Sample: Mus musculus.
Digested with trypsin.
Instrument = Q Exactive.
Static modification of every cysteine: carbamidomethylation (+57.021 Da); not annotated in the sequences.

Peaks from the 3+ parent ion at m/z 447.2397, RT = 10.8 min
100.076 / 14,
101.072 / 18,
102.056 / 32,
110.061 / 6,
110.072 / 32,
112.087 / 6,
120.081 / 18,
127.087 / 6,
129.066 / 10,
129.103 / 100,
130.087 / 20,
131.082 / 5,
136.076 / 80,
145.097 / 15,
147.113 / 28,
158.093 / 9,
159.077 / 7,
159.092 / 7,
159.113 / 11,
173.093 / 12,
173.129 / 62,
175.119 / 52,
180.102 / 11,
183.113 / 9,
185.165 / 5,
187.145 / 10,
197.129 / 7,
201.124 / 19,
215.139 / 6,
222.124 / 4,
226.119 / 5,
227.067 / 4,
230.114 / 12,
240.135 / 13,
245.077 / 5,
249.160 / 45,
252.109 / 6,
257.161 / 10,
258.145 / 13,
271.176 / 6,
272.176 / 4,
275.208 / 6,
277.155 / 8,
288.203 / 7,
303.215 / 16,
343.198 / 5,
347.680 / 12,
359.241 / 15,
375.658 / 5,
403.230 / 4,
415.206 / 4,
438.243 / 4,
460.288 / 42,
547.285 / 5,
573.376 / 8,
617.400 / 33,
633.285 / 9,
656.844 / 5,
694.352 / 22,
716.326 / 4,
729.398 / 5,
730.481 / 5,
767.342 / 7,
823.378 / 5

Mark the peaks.
- y1, 175.119
- y2, 288.203
- y3, 359.241
- y4, 460.288
- y5, 573.376
- y1-NH3, 158.093
- y2-NH3, 271.176
- y6-NH3++, 343.198
- b2-NH3, 226.119
- b6-NH3++, 375.658
- imm. E, 102.056
- imm. H, 110.072
- imm. R-NH3, 112.087

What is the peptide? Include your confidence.
* KNHEEEITALR (99%)

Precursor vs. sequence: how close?
Calculation gives m/z 447.2370, hence an error of +6.0 ppm.

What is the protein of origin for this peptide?
Keratin, type I cytoskeletal 19 (Krt19, P19001), residues 219 to 229.

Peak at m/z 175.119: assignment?
For m/z 175.119, the assignment is y1: the last residue (R), charge 1+.

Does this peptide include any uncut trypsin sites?
Yes, 1; the enzyme did not cut after K1.